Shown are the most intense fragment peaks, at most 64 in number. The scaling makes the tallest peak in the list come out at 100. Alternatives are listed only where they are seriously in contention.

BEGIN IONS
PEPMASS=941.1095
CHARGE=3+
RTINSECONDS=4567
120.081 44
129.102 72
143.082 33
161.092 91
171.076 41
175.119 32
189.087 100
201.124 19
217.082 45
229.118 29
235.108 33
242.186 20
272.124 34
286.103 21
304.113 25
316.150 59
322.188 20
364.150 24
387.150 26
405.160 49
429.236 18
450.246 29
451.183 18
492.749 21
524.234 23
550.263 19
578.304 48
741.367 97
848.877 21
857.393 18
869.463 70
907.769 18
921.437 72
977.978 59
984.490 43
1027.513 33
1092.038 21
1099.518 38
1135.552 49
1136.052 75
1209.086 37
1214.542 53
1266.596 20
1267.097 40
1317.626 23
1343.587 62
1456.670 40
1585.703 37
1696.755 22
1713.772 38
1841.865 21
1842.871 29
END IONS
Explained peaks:
120.081: imm F
161.092: a2
171.076: b2-H2O
175.119: y1
189.087: b2
201.124: internal-EV-CO
217.082: internal-TD
229.118: internal-EV
235.108: internal-FS
242.186: internal-IK
272.124: b3-H2O
286.103: internal-STD-H2O
304.113: internal-STD
316.150: internal-SEV
322.188: y2
364.150: internal-TDF
387.150: b4-H2O
405.160: b4
429.236: internal-SEVI
450.246: y3
451.183: internal-STDF
492.749: y7^2
550.263: y8^2
578.304: y4
741.367: y5
848.877: y13-NH3^2
857.393: y13^2
869.463: y6
921.437: y14^2
977.978: y15^2
984.490: y7
1027.513: y16^2
1092.038: y17^2
1099.518: y8
1135.552: y18^2
1136.052: y18^2 isotope
1209.086: y19^2
1214.542: y9
1266.596: y20^2
1267.097: y20^2 isotope
1343.587: y10
1456.670: y11
1585.703: y12
1696.755: y13-NH3
1713.772: y13
1841.865: y14
1842.871: y14 isotope
Putative IDs:
#1 TSTDFSEVIKQELEDN[+0.9840]DKYQQFR: firm, 99%
Intensity explained: 92% | Cleavages seen: 21 of 22 | Protein match: Ankyrin-2 (ANK2, Q01484) | Residues: 2132-2154 | Organism: Homo sapiens | Measured neutral mass: 2820.307 Da | Residues whose order the peaks leave open: T1-S2

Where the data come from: The sample was obtained from Homo sapiens. Experimental condition: clinical group: histologically normal; time: adult; material: frontal cortex; extract: basic reversed-phase peptide fractionation; method: basic reversed-phase fractionation, LTQ Orbitrap Elite; fraction: 06. The sample was digested using trypsin. Fragmented by HCD.